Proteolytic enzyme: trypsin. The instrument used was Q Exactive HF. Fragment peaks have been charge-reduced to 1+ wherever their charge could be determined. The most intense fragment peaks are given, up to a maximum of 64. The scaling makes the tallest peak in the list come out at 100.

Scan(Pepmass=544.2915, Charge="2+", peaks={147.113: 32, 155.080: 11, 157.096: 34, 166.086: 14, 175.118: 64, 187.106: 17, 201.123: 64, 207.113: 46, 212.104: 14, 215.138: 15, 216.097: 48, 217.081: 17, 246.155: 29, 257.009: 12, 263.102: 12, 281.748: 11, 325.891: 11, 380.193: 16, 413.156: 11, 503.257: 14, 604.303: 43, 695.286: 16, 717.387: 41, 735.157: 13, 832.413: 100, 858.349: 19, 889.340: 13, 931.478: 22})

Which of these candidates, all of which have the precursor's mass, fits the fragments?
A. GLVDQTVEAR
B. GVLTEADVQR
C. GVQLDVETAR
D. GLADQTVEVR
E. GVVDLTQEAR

Answer: E
Counting the matched b and y ions gives 2 for A, 3 for B, 4 for C, 1 for D and 8 for E.

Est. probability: 0.99
Peak labels:
832.413	y7
175.118	y1
604.303	y5
717.387	y6
157.096	b2
246.155	y2
931.478	y8
215.138	internal-LT
503.257	y4